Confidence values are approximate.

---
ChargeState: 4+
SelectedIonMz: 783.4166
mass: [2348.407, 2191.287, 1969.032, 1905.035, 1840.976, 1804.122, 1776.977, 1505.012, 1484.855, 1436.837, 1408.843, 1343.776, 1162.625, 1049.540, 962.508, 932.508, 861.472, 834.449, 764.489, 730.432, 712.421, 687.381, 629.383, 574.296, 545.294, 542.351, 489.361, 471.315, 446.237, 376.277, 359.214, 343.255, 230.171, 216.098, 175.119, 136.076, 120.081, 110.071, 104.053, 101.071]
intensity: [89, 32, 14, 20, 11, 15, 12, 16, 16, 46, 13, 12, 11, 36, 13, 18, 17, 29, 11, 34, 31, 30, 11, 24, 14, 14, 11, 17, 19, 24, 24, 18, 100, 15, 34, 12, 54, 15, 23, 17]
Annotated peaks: 175.119 is y1 +R; 446.237 is y4 +AAE; 574.296 is y5 +Q; 687.381 is y6 +L; 834.449 is y7 +F; 962.508 is y8 +Q; 1049.540 is y9 +S; 1162.625 is y10 +I; 343.255 is b1 +(+229.16)-I; 471.315 is b2 +Q; 542.351 is b3 +A; 629.383 is b4 +S; 730.432 is b5 +T; 861.472 is b6 +M; 932.508 is b7 +A; 1436.837 is b9 +FK(+229.16); 1840.976 is b12 +QM(+15.99)E; 1969.032 is b13 +Q; 712.421 is b5-H2O; 1776.977 is b12-CH4SO; 1905.035 is b13-CH4SO; 1408.843 is a9; 216.098 is internal-SQ; 101.071 is immonium Q; 104.053 is immonium M; 120.081 is immonium F; 230.171 is tag ion
Peptide call: (+229.16)-IQASTMAFK(+229.16)QM(+15.99)EQISQFLQAAER, probability 0.99
Elemental formula: C131[13C]8H226N34[15N]2O41S2
Mass error: +0.5 ppm
Bonds covered: 17 of 22
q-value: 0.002
From protein: Transgelin-2 (TAGLN2, P37802)
Location: 80-102
Neutral mass: 3129.637 Da
Order not fixed by the main ion series: F8-K9, Q10-E12, A20-E22

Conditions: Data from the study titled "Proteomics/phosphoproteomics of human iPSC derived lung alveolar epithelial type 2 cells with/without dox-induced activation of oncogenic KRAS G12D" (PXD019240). Source species: Homo sapiens. Sample details: strain: iPSC line with NKX2-1 GFP and SFTPC tdTomato reporters; material: iPSC-derived alveolar epithelial type 2 cells; genotype: doxycycline-inducible KRAS G12D in AAVS1; extract: whole proteome; tmt mix: doxycycline vs vehicle. The digest was prepared with trypsin. Analysis was carried out on Q Exactive HF-X. The software merged each recognised isotope cluster into one peak at charge 1.